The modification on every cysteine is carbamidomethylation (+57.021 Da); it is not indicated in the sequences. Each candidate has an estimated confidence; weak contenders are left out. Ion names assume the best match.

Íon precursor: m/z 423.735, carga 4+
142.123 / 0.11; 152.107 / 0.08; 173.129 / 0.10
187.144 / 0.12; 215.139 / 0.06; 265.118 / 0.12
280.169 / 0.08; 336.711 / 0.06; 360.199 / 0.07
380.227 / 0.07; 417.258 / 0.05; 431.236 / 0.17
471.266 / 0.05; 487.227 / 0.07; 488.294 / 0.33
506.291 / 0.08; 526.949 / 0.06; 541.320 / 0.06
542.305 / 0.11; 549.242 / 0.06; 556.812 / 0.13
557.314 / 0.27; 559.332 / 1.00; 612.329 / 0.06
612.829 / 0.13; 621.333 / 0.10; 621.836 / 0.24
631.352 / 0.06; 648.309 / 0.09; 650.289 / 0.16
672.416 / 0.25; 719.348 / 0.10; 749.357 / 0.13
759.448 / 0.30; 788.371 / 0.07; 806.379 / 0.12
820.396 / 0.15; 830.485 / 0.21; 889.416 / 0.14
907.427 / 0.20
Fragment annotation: a2 (187.144) | b2 (215.139) | y5++ (280.169) | y6++ (336.711) | y7++ (380.227) | y3 (417.258) | y4-NH3 (471.266) | internal TNDR (487.227) | y4 (488.294) | y14+++ (526.949) | y5-NH3 (542.305) | internal NDRY (549.242) | y5 (559.332) | y6 (672.416) | y7 (759.448) | y8 (830.485)
Putative peptide: LTNDRYVASLAARNK
Confidence: near certain
Modifications: none | Molecular formula: C72H122N24O23 | Monoisotopic mass: 1690.9115 Da | Cleavages seen: 8 of 14 | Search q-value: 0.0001 | From protein: Interleukin-6 receptor subunit beta (Il6st, Q00560) | Position in protein: 389-403 | Order taken from the database: N3-V7, R13-K15

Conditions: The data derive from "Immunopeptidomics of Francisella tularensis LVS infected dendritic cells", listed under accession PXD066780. The samples were not digested with a protease. The mass spectrometer was Q Exactive.